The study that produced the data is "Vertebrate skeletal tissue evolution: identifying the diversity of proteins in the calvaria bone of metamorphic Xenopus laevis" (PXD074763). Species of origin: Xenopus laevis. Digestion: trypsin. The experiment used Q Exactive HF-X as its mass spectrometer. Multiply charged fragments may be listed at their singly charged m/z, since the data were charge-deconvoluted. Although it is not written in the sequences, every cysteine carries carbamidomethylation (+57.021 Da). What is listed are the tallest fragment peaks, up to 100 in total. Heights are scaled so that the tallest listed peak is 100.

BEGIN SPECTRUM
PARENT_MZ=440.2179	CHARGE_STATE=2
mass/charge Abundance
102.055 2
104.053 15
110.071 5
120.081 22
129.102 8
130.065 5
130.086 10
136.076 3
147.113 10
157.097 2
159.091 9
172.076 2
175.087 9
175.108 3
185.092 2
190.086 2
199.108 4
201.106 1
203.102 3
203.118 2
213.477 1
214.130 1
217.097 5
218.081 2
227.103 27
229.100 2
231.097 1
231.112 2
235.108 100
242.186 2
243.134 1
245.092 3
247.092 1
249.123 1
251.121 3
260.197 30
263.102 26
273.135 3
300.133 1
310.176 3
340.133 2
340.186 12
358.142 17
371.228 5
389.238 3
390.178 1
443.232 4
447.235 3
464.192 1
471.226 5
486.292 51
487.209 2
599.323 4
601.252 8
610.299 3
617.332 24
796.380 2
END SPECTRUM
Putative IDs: {"DFMPEIK": 0.98}
Monoisotopic mass: 878.4208 Da
Precursor error: +0.5 ppm
Order not fixed by the main ion series: D1-F2
Peak labels:
147.113,y1
260.197,y2
389.238,y3
486.292,y4
617.332,y5
263.102,b2
129.102,y1-H2O
130.086,y1-NH3
242.186,y2-H2O
371.228,y3-H2O
599.323,y5-H2O
245.092,b2-H2O
235.108,a2
199.108,int PE-CO
201.106,int MP-CO
227.103,int PE
229.100,int MP
243.134,int EI
340.133,int MPE-H2O
340.186,int PEI
358.142,int MPE
471.226,int MPEI
102.055,immonium E
104.053,immonium M
120.081,immonium F